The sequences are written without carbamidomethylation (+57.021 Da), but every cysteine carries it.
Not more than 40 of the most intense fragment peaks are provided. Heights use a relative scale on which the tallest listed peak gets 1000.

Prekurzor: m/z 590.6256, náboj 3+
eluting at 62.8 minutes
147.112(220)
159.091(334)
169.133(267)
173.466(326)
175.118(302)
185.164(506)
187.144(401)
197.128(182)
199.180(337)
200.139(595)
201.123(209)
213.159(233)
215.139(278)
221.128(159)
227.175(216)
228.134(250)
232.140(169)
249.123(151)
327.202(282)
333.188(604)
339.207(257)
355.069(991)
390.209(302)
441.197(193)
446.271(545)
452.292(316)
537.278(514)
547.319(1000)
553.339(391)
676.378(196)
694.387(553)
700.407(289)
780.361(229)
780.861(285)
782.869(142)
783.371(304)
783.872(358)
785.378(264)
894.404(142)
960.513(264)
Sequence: VINIYSWNNEFSQR
Chance of being right: 99%
Not ruled out: -
Modified residues: none; Molecular formula: C80H116N22O24; Precursor mass error: +1.0 ppm; Explained intensity: 21%; Bond coverage: 7 of 13; Observed mass: 1768.855 Da; Stretches of unproven order: V1-I2, I4-W7, N9-E10, S12-Q13
Fragment annotation: 175.118: y_1; 390.209: y_3; 537.278: y_4; 780.361: y_6; 894.404: y_7; 213.159: b_2; 327.202: b_3; 185.164: a_2; 159.091: immonium W

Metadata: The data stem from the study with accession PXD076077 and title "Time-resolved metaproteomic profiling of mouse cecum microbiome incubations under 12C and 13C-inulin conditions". The protease used was trypsin. Data were collected with HCD fragmentation on Orbitrap Fusion.